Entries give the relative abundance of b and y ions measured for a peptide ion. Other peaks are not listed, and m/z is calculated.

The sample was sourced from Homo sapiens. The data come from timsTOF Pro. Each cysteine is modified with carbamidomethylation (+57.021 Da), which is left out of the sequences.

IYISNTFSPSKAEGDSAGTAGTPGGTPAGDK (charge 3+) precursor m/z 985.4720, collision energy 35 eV
277.155 44 b2
487.251 44 y5
588.299 30 y6
719.864 66 b13^2+
799.394 27 y9
823.369 76 y19^2+
839.430 47 b7
957.464 48 y11
963.958 41 b19^2+
1028.501 53 y12
1127.037 100 b23^2+
1129.548 26 y13

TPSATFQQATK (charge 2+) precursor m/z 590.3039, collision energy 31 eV
199.108 68 b2
248.160 40 y2
286.140 46 b3
319.198 35 y3
357.177 90 b4
575.315 49 y5
605.293 55 b6
722.383 39 y6
733.352 38 b7
823.431 46 y7
894.468 54 y8
981.500 100 y9
1078.553 22 y10

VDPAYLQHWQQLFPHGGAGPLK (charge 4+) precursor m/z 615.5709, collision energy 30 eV
417.235 100 y9^2+
599.351 19 y7
833.463 33 y9
980.531 34 y10
1349.732 34 y13

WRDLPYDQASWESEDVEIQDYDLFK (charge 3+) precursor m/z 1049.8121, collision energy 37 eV
294.181 62 y2
407.265 44 y3
458.215 44 b3
464.724 35 y7^2+
521.266 19 y8^2+
522.292 39 y4
537.754 69 b8^2+
571.299 75 b4
573.272 65 b9^2+
616.788 34 b10^2+
635.322 100 y10^2+
668.352 57 b5
685.356 13 y5
692.835 13 y11^2+
709.828 60 b11^2+
774.349 84 b12^2+
800.383 53 y6
817.865 84 b13^2+
831.415 40 b6
882.387 69 b14^2+
928.441 32 y7
939.900 47 b15^2+
946.442 21 b7
958.433 45 y15^2+
989.434 71 b16^2+
1041.525 13 y8
1053.956 54 b17^2+
1074.500 26 b8
1101.497 53 y18^2+
1110.498 43 b18^2+
1145.537 34 b9
1159.011 40 y19^2+
1170.568 30 y9
1174.527 78 b19^2+
1232.569 41 b10
1269.636 59 y10
1289.069 30 y21^2+
1384.663 6 y11
1418.649 62 b11
1501.162 53 b24^2+

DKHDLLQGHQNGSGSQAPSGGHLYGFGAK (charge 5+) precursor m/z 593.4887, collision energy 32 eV
381.188 27 b3
422.240 42 y4
446.737 73 y8^2+
479.261 32 y5
503.759 42 y10^2+
547.275 100 y11^2+
586.794 41 b10^2+
595.801 92 y12^2+
609.299 40 b5
631.320 46 y13^2+
642.325 56 y6
643.815 44 b11^2+
672.326 48 b12^2+
715.842 63 b13^2+
722.383 39 b6
744.353 89 b14^2+
755.409 30 y7
787.869 99 b15^2+
850.442 16 b7
892.468 48 y8
949.489 56 y9
1006.510 26 y10
1093.542 42 y11

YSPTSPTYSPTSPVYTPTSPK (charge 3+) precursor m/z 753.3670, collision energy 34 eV
244.166 90 y2
251.103 42 b2
331.198 38 y3
348.155 65 b3
397.208 69 y7^2+
432.245 33 y4
449.203 84 b4
495.269 65 y9^2+
529.298 98 y5
536.235 81 b5
538.785 100 y10^2+
630.346 15 y6
633.288 98 b6
637.835 88 y12^2+
681.351 99 y13^2+
734.336 42 b7
793.409 60 y7
861.933 47 y16^2+
892.477 60 y8
897.399 70 b8
905.449 8 y17^2+
984.431 36 b9
989.530 96 y9
1076.562 40 y10
1269.563 35 b12
1274.663 73 y12

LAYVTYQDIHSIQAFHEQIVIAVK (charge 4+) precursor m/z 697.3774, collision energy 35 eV
348.192 100 b3
529.371 38 y5
642.455 46 y6
899.556 100 y8
1036.615 52 y9

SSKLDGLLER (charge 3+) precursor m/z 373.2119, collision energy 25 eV
304.162 71 y2
351.195 100 b7^2+
416.250 20 b4
417.246 20 y3
472.282 42 y8^2+
530.330 60 y4
587.351 91 y5
588.299 77 b6
702.378 88 y6

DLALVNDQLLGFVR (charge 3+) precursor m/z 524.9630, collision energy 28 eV
413.239 91 b4
478.277 64 y4
591.361 49 y5
704.445 84 y6
741.378 36 b7
947.531 100 y8
1061.574 81 y9

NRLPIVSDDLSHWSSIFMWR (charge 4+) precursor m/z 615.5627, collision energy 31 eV
320.157 38 y4^2+
361.198 36 y2
384.235 100 b3
481.288 22 b4
492.239 42 y3
594.372 96 b5
605.825 45 b11^2+
625.300 69 y9^2+
639.307 47 y4
668.816 47 y10^2+
674.354 90 b12^2+
693.441 31 b6
752.391 49 y5
767.394 39 b13^2+
782.872 48 y12^2+
810.910 58 b14^2+
839.423 5 y6
840.385 47 y13^2+
854.426 54 b15^2+
883.901 65 y14^2+
926.455 29 y7
933.436 22 y15^2+
984.502 5 b17^2+
989.978 35 y16^2+
1010.527 21 b9
1112.535 37 y8
1249.594 25 y9

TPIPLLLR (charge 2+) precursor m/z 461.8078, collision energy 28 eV
199.108 6 b2
288.203 4 y2
312.192 7 b3
401.287 17 y3
514.371 16 y4
611.424 100 y5
724.508 19 y6
821.561 9 y7

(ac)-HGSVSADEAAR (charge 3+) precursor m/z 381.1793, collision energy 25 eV
291.138 59 b6^2+
348.651 48 b7^2+
413.172 60 b8^2+
446.236 100 y4
510.231 29 b5
561.263 52 y5
632.300 36 y6
719.332 20 y7

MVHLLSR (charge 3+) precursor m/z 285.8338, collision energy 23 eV
262.151 22 y2
313.193 50 y5^2+
368.175 57 b3
375.235 46 y3
488.319 100 y4
625.378 37 y5